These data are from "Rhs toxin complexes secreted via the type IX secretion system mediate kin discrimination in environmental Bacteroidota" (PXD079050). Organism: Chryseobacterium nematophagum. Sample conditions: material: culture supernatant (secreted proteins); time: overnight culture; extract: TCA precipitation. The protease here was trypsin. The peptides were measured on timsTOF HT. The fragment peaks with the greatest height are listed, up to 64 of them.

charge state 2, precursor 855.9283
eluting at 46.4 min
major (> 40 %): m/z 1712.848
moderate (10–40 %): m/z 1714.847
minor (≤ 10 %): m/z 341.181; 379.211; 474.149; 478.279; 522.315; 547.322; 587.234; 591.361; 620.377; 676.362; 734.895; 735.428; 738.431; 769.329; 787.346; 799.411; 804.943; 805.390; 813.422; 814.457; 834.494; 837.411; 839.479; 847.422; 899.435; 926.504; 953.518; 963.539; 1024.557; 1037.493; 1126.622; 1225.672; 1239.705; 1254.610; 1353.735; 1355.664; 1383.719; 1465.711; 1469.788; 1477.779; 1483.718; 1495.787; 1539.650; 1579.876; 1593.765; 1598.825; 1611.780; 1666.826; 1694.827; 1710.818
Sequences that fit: {"VQQTDDANTFLVFGR": "fairly high"}
PTMs: none; Theoretical neutral mass: 1709.8373 Da; Precursor mass error: +2.8 ppm; Intensity explained: 11%; Taxon: Chryseobacterium nematophagum
Peaks accounted for:
379.211 → y3
478.279 → y4
591.361 → y5
738.431 → y6
839.479 → y7
847.422 → p-NH3^2
953.518 → y8
1024.557 → y9
1254.610 → y11
1355.664 → y12
1465.711 → y13-H2O
1483.718 → y13
1593.765 → y14-H2O
1611.780 → y14